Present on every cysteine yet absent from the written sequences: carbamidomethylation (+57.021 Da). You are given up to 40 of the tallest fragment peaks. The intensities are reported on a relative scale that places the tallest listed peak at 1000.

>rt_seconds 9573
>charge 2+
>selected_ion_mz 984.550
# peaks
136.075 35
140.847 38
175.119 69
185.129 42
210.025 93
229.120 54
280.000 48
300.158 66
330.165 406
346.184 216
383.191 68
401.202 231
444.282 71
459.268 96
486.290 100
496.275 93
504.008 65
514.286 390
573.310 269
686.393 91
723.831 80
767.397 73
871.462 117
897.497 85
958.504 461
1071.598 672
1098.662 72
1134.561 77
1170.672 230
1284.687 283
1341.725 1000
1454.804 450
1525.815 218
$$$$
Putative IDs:
#1 LTDLAIGNVLSNAINIGNR 0.85
#2 LTDALIGNVLSNAINIGNR 0.10
#3 LTDLAIGNVISNAINIGNR 0.05
Mods: none | Chemical formula: C84H146N26O28 | Theoretical neutral mass: 1967.0800 Da | Cleavages seen: 13 of 18 | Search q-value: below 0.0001 | Observed mass: 1967.085 Da | Order not fixed by the main ion series: L1-D3, L4-A5, N12-A13, G17-N18
Ions assigned, assuming the first: 175.119: y1 | 185.129: internal LA | 229.120: internal DL | 330.165: b3 | 346.184: y3 | 401.202: internal TDLA | 459.268: y4 | 486.290: a5 | 496.275: b5-18 | 514.286: b5 | 573.310: y5 | 686.393: y6 | 871.462: y8 | 897.497: b9 | 958.504: y9 | 1071.598: y10 | 1170.672: y11 | 1284.687: y12 | 1341.725: y13 | 1454.804: y14

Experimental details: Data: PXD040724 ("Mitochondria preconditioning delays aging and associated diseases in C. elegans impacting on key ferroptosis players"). The biological source of the sample is Caenorhabditis elegans. Recorded for this sample: material: whole worms; extract: tryptic digest of worm lysate. Enzyme used for proteolysis: trypsin. Data were collected on Q Exactive.